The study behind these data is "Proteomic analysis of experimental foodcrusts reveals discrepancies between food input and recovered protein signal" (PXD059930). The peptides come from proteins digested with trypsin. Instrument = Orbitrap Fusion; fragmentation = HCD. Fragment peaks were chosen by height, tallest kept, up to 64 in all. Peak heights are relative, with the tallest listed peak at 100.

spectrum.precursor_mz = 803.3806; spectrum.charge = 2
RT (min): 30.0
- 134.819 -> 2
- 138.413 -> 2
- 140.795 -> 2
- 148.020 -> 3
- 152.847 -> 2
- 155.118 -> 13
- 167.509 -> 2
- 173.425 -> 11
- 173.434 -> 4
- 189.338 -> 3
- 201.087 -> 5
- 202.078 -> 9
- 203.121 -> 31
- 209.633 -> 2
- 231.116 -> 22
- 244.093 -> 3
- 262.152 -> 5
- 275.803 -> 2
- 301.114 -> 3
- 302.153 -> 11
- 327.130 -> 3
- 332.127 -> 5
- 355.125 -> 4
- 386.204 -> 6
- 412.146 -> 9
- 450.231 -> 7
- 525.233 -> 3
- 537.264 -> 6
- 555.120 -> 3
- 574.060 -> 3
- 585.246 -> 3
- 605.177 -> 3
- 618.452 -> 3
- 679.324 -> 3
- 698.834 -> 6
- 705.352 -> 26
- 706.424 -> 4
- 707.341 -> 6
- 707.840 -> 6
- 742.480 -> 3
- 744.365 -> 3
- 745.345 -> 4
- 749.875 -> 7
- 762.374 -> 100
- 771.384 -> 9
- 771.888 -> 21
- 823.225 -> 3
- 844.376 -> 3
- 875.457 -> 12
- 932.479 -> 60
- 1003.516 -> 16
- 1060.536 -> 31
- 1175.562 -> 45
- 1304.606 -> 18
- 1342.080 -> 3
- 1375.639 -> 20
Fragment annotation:
262.15 y2
450.23 y4
537.26 y5
705.35 y7
762.37 y8
875.46 y9
932.48 y10
1003.52 y11
1060.54 y12
1175.56 y13
1304.61 y14
1375.64 y15
231.12 b2
302.15 b3
744.37 y8-H2O
745.35 y8-NH3
679.32 y15-H2O++
203.12 a2
201.09 internal AE
244.09 internal N[Deamidated]GA
301.11 internal N[Deamidated]GAG
332.13 internal MAE
Candidate peptides:
- VMAEN[Deamidated]GAGIGPASSTSR, secure, 99%
PTMs: deamidation on N5
Chemical formula: C64H108N20O26S
Monoisotopic mass: 1604.7464 Da
Precursor error: +0.1 ppm
Matched intensity: 72%
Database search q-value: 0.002
Residues the ladder does not order: V1-M2, P11-A12, S14-T15, S16-R17